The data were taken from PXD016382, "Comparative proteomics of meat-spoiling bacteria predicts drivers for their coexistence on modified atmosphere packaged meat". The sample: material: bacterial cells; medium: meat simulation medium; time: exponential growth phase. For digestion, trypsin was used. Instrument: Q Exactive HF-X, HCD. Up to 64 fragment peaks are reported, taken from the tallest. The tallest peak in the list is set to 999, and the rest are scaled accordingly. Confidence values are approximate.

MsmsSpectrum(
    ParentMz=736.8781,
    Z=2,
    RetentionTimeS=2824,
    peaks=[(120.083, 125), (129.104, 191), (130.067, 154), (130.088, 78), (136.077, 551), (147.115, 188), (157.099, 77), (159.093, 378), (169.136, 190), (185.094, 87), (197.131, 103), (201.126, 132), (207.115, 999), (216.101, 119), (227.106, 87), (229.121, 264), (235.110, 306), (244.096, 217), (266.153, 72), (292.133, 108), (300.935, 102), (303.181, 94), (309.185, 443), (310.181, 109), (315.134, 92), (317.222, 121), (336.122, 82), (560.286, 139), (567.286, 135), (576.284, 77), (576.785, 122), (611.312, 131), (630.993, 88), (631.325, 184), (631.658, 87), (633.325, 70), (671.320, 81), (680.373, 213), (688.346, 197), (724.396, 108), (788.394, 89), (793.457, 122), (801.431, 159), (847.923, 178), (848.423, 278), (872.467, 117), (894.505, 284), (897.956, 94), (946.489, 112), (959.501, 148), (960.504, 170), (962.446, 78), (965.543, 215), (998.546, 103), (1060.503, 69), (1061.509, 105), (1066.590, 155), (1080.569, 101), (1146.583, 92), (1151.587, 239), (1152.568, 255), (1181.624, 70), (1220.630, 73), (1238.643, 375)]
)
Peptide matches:
* AYGDTATILQEYK, probability 0.99
Modifications: none
Monoisotopic mass: 1471.7195 Da
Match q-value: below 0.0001
Neutral mass: 1471.742 Da
Fragment matches: y1 +K (147.115), y2 +Y (310.181), y4 +QE (567.286), y5 +L (680.373), y6 +I (793.457), y7 +T (894.505), y8 +A (965.543), y9 +T (1066.590), y10 +D (1181.624), y11 +G (1238.643), b2 +AY (235.110), b3 +G (292.133), y1-H2O (129.104), y1-NH3 (130.088), y11-H2O (1220.630), y11-NH3++ (611.312), a2 (207.115), internal YGD (336.122), immonium Y (136.077)